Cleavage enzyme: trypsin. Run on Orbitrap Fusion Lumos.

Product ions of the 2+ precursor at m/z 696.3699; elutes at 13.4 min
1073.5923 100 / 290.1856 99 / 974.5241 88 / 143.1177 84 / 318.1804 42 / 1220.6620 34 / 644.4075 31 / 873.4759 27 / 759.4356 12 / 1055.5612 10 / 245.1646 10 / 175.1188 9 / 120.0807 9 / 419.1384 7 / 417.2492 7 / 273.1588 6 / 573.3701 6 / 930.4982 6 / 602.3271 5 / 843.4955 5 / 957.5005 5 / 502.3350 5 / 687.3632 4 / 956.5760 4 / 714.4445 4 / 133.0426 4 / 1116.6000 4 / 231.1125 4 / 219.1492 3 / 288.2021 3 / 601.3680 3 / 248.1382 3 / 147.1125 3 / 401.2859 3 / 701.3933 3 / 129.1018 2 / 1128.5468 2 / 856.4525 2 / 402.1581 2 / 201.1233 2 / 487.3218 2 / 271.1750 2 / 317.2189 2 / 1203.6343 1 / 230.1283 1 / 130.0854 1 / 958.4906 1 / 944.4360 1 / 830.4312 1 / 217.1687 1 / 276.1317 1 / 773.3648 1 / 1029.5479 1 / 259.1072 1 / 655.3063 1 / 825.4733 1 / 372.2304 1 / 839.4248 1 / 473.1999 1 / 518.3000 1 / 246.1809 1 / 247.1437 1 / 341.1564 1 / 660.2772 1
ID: QFC(+57.02)LELNGLAVK [90%]
Chemical formula: C62H102N16O18S
Calculated monoisotopic mass: 1390.7279 Da
Precursor mass error: -1.9 ppm
Matched intensity: 10%
Backbone bonds with an ion: 9 of 11
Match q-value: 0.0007
Interpreted peaks: 120.0807: Imm-F | 129.1018: y1-H2O | 130.0854: y1-NH3 | 133.0426: Imm-C(cam) | 147.1125: y1 | 246.1809: y2 | 248.1382: a2 | 259.1072: b2-NH3 | 276.1317: b2 | 317.2189: y3 | 419.1384: b3-NH3 | 487.3218: y5 | 601.3680: y6 | 660.2772: b5-H2O | 687.3632: p-H2O++ | 714.4445: y7 | 773.3648: b6-H2O | 825.4733: y8-H2O | 843.4955: y8 | 944.4360: b8-H2O | 956.5760: y9 | 1116.6000: y10 | 1128.5468: b10-H2O